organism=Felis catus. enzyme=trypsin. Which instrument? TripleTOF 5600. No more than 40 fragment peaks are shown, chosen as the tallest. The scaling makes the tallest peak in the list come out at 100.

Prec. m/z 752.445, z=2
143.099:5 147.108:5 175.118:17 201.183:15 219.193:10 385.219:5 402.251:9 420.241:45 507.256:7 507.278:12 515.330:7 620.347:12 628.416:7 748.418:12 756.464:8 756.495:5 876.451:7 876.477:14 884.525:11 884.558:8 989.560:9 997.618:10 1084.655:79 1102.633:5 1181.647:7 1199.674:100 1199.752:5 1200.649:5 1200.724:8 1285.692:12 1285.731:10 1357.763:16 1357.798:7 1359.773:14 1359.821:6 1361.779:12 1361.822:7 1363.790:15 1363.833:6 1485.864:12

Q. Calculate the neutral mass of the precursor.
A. First m/z − 1.00728, then × 2: 1502.875 Da.

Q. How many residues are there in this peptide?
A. Length: 11 residues.

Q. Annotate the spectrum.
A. 175.12 y1; 402.25 y4; 515.33 y5; 628.42 y6; 756.46 y7; 884.53 y8; 997.62 y9; 1084.66 y10; 420.24 b1; 507.28 b2; 620.35 b3; 748.42 b4; 876.48 b5; 989.56 b6; 1102.63 b7; 385.22 y4-NH3

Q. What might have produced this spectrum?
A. {"(itraq8)-DSLQQLLGAVR": "99%"}

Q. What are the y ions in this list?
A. y1, y4, y5, y6, y7, y8, y9 and y10.

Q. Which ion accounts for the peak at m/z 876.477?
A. m/z 876.477 is due to b5, that is, the first 5 residues (DSLQQ), charge 1+.